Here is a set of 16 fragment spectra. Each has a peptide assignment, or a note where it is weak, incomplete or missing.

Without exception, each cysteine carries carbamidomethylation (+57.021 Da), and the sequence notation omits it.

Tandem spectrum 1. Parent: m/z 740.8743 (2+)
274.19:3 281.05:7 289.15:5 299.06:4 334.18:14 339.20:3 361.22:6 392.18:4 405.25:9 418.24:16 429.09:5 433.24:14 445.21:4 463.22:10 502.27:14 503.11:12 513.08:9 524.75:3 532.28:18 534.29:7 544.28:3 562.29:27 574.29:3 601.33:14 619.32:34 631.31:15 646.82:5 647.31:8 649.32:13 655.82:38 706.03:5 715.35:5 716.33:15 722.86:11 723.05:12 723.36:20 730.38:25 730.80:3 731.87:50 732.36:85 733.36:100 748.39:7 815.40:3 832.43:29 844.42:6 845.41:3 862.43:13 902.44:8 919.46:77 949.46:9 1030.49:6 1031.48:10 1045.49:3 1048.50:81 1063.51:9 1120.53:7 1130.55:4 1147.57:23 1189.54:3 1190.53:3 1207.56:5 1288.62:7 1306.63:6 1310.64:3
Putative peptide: VAYVESVNSNGSVR, probability 99%
Annotated peaks: {"274.19": "y2", "334.18": "b3", "361.22": "y3", "392.18": "int YVE", "405.25": "a4", "418.24": "y4", "433.24": "b4", "463.22": "int AYVE", "524.75": "y10²⁺", "532.28": "y5", "534.29": "a5", "544.28": "b5-H2O", "562.29": "b5", "574.29": "y11²⁺", "619.32": "y6", "631.31": "b6-H2O", "646.82": "y12-H2O²⁺", "647.31": "y12-NH3²⁺", "649.32": "b6", "655.82": "y12²⁺", "715.35": "y7-H2O", "716.33": "y7-NH3", "730.38": "b7-H2O", "731.87": "parent-H2O²⁺", "732.36": "parent-NH3²⁺", "733.36": "y7", "748.39": "b7", "815.40": "y8-NH3", "832.43": "y8", "844.42": "b8-H2O", "845.41": "b8-NH3", "862.43": "b8", "902.44": "y9-NH3", "919.46": "y9", "949.46": "b9", "1030.49": "y10-H2O", "1031.48": "y10-NH3", "1045.49": "b10-H2O", "1048.50": "y10", "1063.51": "b10", "1120.53": "b11", "1130.55": "y11-NH3", "1147.57": "y11", "1189.54": "b12-H2O", "1190.53": "b12-NH3", "1207.56": "b12", "1288.62": "b13-H2O", "1306.63": "b13", "1310.64": "y12"}

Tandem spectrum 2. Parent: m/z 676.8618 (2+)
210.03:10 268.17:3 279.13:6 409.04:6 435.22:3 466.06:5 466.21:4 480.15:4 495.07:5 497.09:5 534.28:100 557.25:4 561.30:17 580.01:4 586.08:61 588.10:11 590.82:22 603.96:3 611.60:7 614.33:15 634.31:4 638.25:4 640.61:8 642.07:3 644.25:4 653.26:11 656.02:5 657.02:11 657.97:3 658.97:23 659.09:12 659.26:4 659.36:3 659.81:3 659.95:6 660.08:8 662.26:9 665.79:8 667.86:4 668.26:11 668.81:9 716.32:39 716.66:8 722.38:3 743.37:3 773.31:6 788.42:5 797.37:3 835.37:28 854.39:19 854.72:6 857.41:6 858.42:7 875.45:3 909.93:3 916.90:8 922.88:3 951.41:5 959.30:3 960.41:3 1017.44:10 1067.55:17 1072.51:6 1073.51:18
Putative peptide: ATLPINEPEAAAR, probability 85%
Annotated peaks: {"268.17": "b3-H2O", "534.28": "y10²⁺", "590.82": "y11²⁺", "614.33": "y6", "667.86": "parent-H2O²⁺", "722.38": "b7-NH3", "743.37": "y7", "857.41": "y8", "1067.55": "y10"}

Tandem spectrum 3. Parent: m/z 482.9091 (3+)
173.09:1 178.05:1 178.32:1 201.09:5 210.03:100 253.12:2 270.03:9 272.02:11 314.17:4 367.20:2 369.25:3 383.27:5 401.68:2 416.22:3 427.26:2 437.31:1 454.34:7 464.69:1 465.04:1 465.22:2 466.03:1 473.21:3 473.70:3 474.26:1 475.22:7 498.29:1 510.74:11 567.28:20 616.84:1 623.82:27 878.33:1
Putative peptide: AEIIAFN(+0.98)GNFHGR, probability 65% or AEIIAFNGN(+0.98)FHGR, probability 20%
Annotated peaks for the first candidate: {"173.09": "a2", "201.09": "b2", "314.17": "b3", "401.68": "y7²⁺", "416.22": "y11³⁺", "427.26": "b4", "475.22": "y8²⁺", "498.29": "b5", "510.74": "y9²⁺", "567.28": "y10²⁺", "623.82": "y11²⁺"}

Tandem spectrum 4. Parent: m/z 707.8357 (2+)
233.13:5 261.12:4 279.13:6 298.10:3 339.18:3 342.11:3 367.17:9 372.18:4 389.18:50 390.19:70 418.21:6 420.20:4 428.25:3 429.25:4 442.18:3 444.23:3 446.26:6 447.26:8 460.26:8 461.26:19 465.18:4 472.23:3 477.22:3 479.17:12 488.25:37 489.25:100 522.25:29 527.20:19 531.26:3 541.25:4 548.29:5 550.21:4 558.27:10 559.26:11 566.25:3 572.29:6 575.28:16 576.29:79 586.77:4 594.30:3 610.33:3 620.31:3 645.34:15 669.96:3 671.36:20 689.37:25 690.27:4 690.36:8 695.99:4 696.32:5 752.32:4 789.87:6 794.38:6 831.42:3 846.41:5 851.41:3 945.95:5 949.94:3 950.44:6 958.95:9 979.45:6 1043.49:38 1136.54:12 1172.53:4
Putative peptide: EIEPDWNIHVY, probability 99%
Annotated peaks: {"372.18": "b3", "418.21": "y3", "522.25": "y8²⁺", "566.25": "b5-H2O", "586.77": "y9²⁺", "645.34": "y5", "752.32": "b6-H2O", "831.42": "y6", "979.45": "b8-H2O", "1043.49": "y8", "1172.53": "y9"}

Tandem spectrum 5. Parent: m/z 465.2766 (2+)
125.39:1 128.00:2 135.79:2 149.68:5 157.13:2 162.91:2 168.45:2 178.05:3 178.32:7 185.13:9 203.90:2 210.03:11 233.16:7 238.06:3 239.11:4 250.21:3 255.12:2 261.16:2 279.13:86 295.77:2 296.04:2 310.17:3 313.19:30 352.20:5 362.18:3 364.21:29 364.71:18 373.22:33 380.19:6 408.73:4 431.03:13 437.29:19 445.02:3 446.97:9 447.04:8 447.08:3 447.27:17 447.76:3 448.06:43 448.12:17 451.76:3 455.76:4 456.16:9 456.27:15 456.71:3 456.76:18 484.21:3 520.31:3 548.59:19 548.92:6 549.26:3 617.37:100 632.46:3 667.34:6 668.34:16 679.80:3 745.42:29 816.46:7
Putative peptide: IAQPPLYK, probability 95%
Annotated peaks: {"157.13": "a2", "185.13": "b2", "310.17": "y2", "313.19": "b3", "364.71": "y6-NH3²⁺", "373.22": "y6²⁺", "408.73": "y7²⁺", "456.76": "parent-NH3²⁺", "520.31": "y4", "617.37": "y5", "745.42": "y6", "816.46": "y7"}

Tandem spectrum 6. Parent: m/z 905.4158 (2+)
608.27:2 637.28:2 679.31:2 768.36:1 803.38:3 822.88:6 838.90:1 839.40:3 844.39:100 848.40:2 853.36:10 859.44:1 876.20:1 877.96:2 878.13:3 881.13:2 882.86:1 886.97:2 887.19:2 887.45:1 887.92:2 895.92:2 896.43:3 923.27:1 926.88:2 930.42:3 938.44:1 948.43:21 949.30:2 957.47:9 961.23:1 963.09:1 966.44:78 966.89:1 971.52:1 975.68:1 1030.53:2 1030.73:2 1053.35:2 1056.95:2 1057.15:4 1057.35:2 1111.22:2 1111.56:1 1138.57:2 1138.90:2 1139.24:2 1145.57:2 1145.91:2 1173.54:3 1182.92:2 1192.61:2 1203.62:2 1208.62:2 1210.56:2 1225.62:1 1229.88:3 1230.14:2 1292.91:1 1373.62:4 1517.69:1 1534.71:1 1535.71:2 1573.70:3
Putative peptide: AYVSSETDIPFYAEAF, probability 90%
Annotated peaks: {"608.27": "int PFYAE", "637.28": "b6", "679.31": "int PFYAEA", "844.39": "y7", "853.36": "b8", "938.44": "a9", "948.43": "b9-H2O", "957.47": "y8", "966.44": "b9", "1173.54": "y10", "1210.56": "b11", "1373.62": "b12", "1573.70": "b14"}

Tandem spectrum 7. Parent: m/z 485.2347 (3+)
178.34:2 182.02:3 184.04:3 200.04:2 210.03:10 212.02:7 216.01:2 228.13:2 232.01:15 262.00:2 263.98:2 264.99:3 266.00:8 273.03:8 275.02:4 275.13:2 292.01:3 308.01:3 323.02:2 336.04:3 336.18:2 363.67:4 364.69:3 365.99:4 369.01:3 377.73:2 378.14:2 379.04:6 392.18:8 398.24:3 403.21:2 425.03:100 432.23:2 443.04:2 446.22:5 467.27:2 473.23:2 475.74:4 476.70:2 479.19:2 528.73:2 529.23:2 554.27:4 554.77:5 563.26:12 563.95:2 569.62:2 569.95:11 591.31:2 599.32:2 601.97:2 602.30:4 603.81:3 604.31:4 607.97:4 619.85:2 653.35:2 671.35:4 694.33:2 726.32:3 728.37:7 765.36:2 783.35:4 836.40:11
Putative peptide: QGIVSWGYGCAQK, probability 65%
Annotated peaks: {"363.67": "y6²⁺", "392.18": "y7²⁺", "398.24": "b4", "467.27": "b5-H2O", "476.70": "y8-NH3²⁺", "528.73": "y9²⁺", "529.23": "y9²⁺ isotope", "563.26": "y5", "653.35": "b6-H2O", "671.35": "b6", "726.32": "y6", "728.37": "b7", "783.35": "y7"}

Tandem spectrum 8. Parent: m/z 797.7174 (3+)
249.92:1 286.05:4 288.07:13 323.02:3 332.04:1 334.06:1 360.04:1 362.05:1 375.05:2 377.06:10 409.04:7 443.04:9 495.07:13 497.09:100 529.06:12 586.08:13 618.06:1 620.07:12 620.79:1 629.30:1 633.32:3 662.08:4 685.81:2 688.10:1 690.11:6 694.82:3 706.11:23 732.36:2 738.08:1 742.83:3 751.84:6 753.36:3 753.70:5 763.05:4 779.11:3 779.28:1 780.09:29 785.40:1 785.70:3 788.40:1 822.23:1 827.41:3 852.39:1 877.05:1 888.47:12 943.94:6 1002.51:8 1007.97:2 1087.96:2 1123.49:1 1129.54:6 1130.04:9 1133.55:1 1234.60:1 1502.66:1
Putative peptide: SM(+15.99)GATHIISGGQTMNPSTEDIVK picked at isotope +1, probability 60%
Annotated peaks: {"620.79": "b13-NH3²⁺", "629.30": "b13²⁺", "685.81": "b14-H2O²⁺", "694.82": "b14²⁺", "742.83": "b15-H2O²⁺", "751.84": "b15²⁺", "827.41": "b8", "888.47": "y8", "1002.51": "y9", "1133.55": "y10", "1234.60": "y11", "1502.66": "b15"}

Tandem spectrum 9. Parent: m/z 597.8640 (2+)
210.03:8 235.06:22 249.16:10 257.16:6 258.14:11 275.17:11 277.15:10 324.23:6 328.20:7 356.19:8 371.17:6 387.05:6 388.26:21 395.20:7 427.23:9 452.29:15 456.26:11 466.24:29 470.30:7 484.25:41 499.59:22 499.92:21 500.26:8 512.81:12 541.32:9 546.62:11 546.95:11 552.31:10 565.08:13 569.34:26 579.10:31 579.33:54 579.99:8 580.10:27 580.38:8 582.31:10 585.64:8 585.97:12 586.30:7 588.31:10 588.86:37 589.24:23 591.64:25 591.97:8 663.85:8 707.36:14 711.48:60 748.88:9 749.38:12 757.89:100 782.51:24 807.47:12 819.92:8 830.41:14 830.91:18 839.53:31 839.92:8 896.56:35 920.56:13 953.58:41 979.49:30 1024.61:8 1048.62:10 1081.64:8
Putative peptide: IGAGGGAIPLLQK, probability 99%
Annotated peaks: {"257.16": "y2-H2O", "258.14": "y2-NH3", "275.17": "y2", "324.23": "int IPL", "328.20": "a5", "356.19": "b5", "388.26": "y3", "395.20": "b6-H2O", "452.29": "int PLLQ", "456.26": "a7", "466.24": "b7-H2O", "484.25": "b7", "512.81": "y11²⁺", "541.32": "y12²⁺", "579.33": "b8-H2O", "588.86": "parent-H2O²⁺", "711.48": "y6", "782.51": "y7", "807.47": "b10", "839.53": "y8", "896.56": "y9", "920.56": "b11", "953.58": "y10", "1024.61": "y11", "1048.62": "b12", "1081.64": "y12"}

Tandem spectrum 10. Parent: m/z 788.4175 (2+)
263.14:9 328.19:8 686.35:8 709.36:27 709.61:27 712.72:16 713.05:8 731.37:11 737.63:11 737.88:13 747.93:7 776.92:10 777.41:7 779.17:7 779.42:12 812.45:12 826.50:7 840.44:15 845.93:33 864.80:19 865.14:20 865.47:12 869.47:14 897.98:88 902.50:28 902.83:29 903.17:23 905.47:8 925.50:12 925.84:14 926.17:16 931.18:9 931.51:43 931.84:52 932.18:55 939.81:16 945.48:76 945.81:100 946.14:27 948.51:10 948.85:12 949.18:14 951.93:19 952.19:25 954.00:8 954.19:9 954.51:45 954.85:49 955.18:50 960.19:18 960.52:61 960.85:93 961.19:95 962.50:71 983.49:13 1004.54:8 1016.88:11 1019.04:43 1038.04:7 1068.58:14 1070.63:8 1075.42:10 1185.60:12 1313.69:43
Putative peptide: DLETIVGVQTEKPF, probability 35%
Annotated peaks: {"263.14": "y2", "731.37": "y6-H2O", "779.42": "parent-H2O²⁺", "905.47": "y8", "1004.54": "y9", "1185.60": "b11", "1313.69": "b12"}

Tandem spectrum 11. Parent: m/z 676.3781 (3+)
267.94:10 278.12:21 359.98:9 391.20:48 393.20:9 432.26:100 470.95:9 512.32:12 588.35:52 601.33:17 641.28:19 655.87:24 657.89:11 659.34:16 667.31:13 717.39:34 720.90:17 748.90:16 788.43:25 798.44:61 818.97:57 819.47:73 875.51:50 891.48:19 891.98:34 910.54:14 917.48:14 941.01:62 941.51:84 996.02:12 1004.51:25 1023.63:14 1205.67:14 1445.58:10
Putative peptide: NYLPLPIVISEAEGVWVK, probability 99%
Annotated peaks: {"278.12": "b2", "391.20": "b3", "432.26": "y3", "588.35": "y5", "601.33": "b5", "717.39": "y6", "788.43": "y7", "818.97": "y15²⁺", "819.47": "y15²⁺ isotope", "875.51": "y16²⁺", "910.54": "b8", "917.48": "y8", "1004.51": "y9", "1023.63": "b9"}

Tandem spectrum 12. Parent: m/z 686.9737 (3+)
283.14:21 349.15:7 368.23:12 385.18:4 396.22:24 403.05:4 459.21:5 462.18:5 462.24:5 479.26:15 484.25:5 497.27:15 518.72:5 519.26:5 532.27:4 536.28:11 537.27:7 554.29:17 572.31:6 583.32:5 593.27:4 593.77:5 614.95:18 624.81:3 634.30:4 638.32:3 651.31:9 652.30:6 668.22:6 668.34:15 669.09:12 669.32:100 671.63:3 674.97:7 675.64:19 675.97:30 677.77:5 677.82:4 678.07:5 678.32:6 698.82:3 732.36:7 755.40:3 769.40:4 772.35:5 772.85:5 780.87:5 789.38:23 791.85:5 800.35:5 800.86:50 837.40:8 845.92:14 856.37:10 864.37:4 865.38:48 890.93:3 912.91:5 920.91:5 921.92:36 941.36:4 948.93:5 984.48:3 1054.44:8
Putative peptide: TDIEGM(+15.99)ESLSHYW(+31.99)STVR, probability 35%
Annotated peaks: {"459.21": "b4", "614.95": "y15³⁺", "634.30": "y10²⁺", "698.82": "y11²⁺", "772.35": "y12²⁺", "772.85": "y12²⁺ isotope", "791.85": "y13-H2O²⁺", "800.86": "y13²⁺", "856.37": "y14-H2O²⁺", "865.38": "y14²⁺", "912.91": "y15-H2O²⁺", "921.92": "y15²⁺"}

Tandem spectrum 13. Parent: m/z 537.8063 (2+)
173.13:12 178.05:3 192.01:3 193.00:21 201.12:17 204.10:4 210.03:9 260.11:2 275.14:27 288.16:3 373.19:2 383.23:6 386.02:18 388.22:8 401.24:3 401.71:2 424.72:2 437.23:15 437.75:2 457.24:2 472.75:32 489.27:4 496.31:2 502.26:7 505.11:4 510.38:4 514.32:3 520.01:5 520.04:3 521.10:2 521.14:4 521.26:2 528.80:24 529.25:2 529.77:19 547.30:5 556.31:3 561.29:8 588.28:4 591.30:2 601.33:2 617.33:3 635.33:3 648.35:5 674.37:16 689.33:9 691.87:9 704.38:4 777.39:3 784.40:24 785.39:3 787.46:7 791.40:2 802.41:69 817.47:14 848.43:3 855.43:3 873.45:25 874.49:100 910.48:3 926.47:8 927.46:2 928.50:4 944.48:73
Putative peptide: TVSIIDEAVK, probability 99%
Annotated peaks: {"173.13": "a2", "201.12": "b2", "288.16": "b3", "383.23": "b4-H2O", "401.24": "b4", "437.75": "y8²⁺", "496.31": "b5-H2O", "514.32": "b5", "528.80": "parent-H2O²⁺", "561.29": "y5", "674.37": "y6", "787.46": "y7", "874.49": "y8", "910.48": "b9-H2O", "928.50": "b9"}

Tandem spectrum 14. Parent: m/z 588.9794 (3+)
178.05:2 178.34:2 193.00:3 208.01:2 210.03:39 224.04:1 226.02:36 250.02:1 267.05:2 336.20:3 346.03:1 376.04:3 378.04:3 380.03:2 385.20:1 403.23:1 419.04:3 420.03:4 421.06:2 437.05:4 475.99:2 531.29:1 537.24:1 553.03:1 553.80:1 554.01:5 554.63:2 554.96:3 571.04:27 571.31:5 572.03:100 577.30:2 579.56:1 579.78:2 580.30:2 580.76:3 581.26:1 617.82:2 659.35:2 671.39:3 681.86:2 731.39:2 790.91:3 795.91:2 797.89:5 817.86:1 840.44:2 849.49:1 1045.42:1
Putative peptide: IAVLHDVTEQQQVER, probability 85%
Annotated peaks: {"385.20": "y6-H2O²⁺", "403.23": "y3", "531.29": "y4", "553.80": "b10²⁺", "617.82": "b11²⁺", "659.35": "y5", "681.86": "b12²⁺", "731.39": "b13²⁺", "790.91": "y13²⁺", "795.91": "b14²⁺", "849.49": "b8"}

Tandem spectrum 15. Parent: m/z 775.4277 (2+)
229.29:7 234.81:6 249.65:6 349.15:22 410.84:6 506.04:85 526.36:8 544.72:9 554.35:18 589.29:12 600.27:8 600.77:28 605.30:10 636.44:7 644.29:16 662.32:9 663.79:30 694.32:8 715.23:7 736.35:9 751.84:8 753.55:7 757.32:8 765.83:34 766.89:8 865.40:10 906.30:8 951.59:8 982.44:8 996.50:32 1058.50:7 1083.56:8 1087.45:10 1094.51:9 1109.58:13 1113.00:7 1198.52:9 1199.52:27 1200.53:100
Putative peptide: DIVLIGAGVLSTTFGS, probability 60%
Annotated peaks: {"526.36": "a5", "554.35": "b5", "951.59": "b10", "996.50": "y11", "1109.58": "y12"}

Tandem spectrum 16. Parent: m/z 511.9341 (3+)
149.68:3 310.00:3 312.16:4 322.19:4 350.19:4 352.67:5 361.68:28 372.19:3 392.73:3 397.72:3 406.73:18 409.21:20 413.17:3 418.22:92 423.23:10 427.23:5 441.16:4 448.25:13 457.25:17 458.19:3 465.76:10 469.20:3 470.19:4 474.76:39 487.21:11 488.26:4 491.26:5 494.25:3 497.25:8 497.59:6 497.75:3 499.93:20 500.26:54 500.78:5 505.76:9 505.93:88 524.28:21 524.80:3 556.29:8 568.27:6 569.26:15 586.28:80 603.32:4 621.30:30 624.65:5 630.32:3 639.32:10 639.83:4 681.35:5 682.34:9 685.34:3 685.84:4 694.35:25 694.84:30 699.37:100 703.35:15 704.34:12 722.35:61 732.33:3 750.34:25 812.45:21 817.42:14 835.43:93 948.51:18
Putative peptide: KQDDVLLTD(-18.01)TTFR, probability 45% or KQDDVLLT(-18.01)DTTFR, probability 40%
Annotated peaks for the first candidate: {"312.16": "int LTD(-18.01)", "322.19": "y2", "350.19": "b6²⁺", "352.67": "y6-H2O²⁺", "361.68": "y6²⁺", "372.19": "b3", "397.72": "b7-H2O²⁺", "406.73": "b7²⁺", "409.21": "y7-H2O²⁺", "418.22": "y7²⁺", "423.23": "y3", "448.25": "b8-H2O²⁺", "457.25": "b8²⁺", "458.19": "int QDDV", "465.76": "y8-H2O²⁺", "469.20": "b4-H2O", "470.19": "b4-NH3", "474.76": "y8²⁺", "487.21": "b4", "497.25": "b9-NH3²⁺", "505.76": "b9²⁺", "505.93": "parent-H2O³⁺", "524.28": "y4", "556.29": "b10²⁺", "568.27": "b5-H2O", "569.26": "b5-NH3", "586.28": "b5", "621.30": "y5", "630.32": "y11-H2O²⁺", "639.32": "y11²⁺", "681.35": "b6-H2O", "682.34": "b6-NH3", "694.35": "y12-H2O²⁺", "694.84": "y12-NH3²⁺", "699.37": "b6", "703.35": "y12²⁺", "722.35": "y6", "812.45": "b7", "817.42": "y7-H2O", "835.43": "y7", "948.51": "y8"}

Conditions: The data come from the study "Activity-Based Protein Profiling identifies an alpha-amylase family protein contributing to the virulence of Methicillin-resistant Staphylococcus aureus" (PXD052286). The analysed material came from Staphylococcus aureus. Experimental condition: strain: USA300 JE2; material: cells; medium: tryptic soy agar with 100 mM MgCl2; time: 24 h growth; extract: streptavidin enrichment of probe-labelled proteins. Proteins were cut into peptides with trypsin. Acquisition: CID on LTQ Orbitrap.